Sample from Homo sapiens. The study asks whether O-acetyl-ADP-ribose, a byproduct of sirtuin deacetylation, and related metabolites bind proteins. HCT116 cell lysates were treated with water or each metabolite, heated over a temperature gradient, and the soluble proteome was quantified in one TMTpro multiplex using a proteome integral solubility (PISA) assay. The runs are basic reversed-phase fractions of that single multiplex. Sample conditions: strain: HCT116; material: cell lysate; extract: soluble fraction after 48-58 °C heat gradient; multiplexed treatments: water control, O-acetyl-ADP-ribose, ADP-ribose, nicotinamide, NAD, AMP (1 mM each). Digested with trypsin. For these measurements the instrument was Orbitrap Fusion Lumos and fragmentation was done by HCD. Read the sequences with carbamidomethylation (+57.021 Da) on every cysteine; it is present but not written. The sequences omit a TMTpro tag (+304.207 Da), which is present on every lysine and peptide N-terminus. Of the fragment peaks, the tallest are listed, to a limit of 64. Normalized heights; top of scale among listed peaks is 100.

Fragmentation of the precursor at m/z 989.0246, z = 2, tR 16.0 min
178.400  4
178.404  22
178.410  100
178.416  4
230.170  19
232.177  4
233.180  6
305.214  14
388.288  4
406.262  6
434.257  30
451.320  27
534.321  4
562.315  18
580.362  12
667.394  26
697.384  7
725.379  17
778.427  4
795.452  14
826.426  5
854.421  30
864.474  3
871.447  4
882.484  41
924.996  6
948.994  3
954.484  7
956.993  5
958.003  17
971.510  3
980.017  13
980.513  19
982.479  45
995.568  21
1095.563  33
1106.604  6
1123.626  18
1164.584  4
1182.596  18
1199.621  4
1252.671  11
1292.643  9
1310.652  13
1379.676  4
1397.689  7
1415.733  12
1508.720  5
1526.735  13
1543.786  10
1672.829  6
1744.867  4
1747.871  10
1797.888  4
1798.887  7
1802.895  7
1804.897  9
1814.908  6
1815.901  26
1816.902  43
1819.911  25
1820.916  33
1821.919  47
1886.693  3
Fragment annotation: 451.320 -> y1 +K, 580.362 -> y2 +E, 667.394 -> y3 +S, 795.452 -> y4 +Q, 882.484 -> y5 +S, 995.568 -> y6 +L, 1123.626 -> y7 +Q, 1252.671 -> y8 +E, 1415.733 -> y9 +Y, 1543.786 -> y10 +Q, 434.257 -> b1 +E, 562.315 -> b2 +Q, 725.379 -> b3 +Y, 854.421 -> b4 +E, 982.479 -> b5 +Q, 1095.563 -> b6 +L, 1182.596 -> b7 +S, 1310.652 -> b8 +Q, 1397.689 -> b9 +S, 1526.735 -> b10 +E, 778.427 -> y4-NH3, 864.474 -> y5-H2O, 1106.604 -> y7-NH3, 1164.584 -> b7-H2O, 1292.643 -> b8-H2O, 1379.676 -> b9-H2O, 1508.720 -> b10-H2O, 406.262 -> a1, 534.321 -> a2, 697.384 -> a3, 826.426 -> a4, 954.484 -> a5, 980.017 -> precursor-H2O(2+), 980.513 -> precursor-NH3(2+), 305.214 -> whole tag
Putative IDs:
- EQYEQLSQSEK - 99%
Monoisotopic mass: 1976.0348 Da; Precursor mass error: -0.1 ppm; Share of listed intensity explained: 55%; Source protein: Partitioning defective 3 homolog (PARD3, Q8TEW0); Taxon: Homo sapiens; Residues whose order the peaks leave open: none